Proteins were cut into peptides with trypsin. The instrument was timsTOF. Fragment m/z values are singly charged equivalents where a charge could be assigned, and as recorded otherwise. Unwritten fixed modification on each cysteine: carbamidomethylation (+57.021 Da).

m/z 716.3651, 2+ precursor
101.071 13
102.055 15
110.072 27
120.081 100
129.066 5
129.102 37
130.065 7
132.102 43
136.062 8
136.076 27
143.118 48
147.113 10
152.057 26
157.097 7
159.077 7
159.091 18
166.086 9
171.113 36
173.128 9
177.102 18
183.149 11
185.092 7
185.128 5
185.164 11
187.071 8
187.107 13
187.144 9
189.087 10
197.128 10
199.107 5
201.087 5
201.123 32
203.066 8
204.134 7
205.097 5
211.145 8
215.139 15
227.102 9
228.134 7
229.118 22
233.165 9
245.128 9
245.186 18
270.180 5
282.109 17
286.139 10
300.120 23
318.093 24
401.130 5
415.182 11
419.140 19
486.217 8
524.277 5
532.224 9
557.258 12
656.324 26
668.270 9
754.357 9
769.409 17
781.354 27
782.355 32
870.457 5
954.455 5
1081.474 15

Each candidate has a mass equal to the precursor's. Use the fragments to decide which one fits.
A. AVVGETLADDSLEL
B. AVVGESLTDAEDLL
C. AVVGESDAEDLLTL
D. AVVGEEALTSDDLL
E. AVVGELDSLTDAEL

Selected: D, AVVGEEALTSDDLL.

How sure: 99%
Fragment matches: 102.055 immonium E; 132.102 y(1); 143.118 a(2); 171.113 b(2); 245.186 y(2); 270.180 b(3); 656.324 b(7); 769.409 b(8); 870.457 b(9)